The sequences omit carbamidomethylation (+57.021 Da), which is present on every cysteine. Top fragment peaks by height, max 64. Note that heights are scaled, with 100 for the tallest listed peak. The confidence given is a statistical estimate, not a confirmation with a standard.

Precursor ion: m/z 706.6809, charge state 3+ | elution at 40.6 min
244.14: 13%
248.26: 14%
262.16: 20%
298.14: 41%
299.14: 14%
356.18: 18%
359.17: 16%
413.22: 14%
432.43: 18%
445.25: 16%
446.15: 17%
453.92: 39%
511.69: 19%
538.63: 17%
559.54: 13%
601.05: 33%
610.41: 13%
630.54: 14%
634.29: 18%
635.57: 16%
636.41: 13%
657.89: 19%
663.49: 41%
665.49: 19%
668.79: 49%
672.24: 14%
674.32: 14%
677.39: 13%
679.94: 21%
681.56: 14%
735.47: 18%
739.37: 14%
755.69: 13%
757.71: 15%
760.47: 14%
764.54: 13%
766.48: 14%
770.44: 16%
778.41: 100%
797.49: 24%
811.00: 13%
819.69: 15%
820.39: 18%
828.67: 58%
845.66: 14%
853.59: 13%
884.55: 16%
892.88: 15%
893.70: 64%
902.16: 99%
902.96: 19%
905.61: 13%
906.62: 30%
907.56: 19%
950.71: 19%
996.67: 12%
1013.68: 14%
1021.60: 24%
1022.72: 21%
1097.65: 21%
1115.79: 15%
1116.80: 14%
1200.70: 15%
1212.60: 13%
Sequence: DSLFNYQKTN[Deamidated]KDSNTLTK
Confidence: about even, 55%
Lower-ranked matches: DSLFN[Deamidated]YQKTNKDSNTLTK [less likely, 20%]
Localization is not certain.
Neutral mass: 2117.021 Da
Annotation for the first candidate:
248.26: y2
453.92: y8²⁺
511.69: y9²⁺
663.49: y6
668.79: y17³⁺
760.47: y7-H2O
778.41: y7
828.67: y14²⁺
902.16: y15²⁺
906.62: y8
907.56: y8 iso1
996.67: b8
1021.60: y9
1097.65: b9
1212.60: b10

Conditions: The sample comes from Ovis aries. The sample: strain: Ile-de-France; material: granulosa cells from preovulatory follicles; fraction: gel band 4. The digesting enzyme was trypsin. What were the spectra measured on? LTQ Orbitrap Velos. Expect fragment mass errors of up to 0.5 m/z.